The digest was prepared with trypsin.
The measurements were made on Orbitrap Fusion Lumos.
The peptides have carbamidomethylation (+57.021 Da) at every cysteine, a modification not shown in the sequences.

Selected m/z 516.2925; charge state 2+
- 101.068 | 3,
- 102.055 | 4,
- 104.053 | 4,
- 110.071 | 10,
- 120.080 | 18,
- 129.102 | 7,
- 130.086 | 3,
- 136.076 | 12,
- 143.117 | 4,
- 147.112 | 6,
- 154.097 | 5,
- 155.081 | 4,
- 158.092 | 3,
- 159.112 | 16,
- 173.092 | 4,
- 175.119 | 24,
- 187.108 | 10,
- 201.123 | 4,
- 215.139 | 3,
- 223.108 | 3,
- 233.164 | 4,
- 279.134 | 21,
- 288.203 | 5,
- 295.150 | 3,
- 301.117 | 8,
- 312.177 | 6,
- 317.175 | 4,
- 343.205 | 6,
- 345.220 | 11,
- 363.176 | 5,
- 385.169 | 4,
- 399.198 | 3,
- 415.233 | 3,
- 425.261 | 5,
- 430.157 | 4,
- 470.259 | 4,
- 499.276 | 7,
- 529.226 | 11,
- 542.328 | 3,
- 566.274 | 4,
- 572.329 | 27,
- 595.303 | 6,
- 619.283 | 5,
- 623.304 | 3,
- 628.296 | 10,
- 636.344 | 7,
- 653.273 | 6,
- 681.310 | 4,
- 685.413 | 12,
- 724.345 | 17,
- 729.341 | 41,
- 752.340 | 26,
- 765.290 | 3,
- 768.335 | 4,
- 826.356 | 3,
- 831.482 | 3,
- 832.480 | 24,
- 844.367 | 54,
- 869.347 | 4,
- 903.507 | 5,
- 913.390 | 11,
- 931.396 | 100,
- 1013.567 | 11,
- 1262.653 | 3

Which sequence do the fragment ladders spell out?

The precursor at m/z 516.2925, charge 2+, has a neutral mass of 1030.570 Da.

Starting from water plus a proton (19.018), the y series reads from the C-terminus:
y1 175.119: +156.101 = R
y2 312.177: +137.058 = H
y3 425.261: +113.084 = L/I
y4 572.329: +147.068 = F
y5 685.413: +113.084 = L/I
y6 832.480: +147.067 = F
Remainder from the last y ion to MH+: 199.10 = tentatively A + Q, order unknown

These steps get as far as (199.10 Da)FLFLHR, leaving the gaps open. L stands for leucine or isoleucine, which have the same mass.

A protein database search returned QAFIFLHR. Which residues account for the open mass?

199.10: QA, 199.096 by calculation
Its calculated mass is 1030.571 Da, and the precursor gives 1030.570.

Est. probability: 99%
Annotation: {"y4": 572.329, "y1": 175.119, "y6": 832.480, "imm(F)": 120.080, "y5": 685.413, "imm(H)": 110.071, "y2": 312.177, "y3": 425.261, "y2-17": 295.150, "y1-17": 158.092}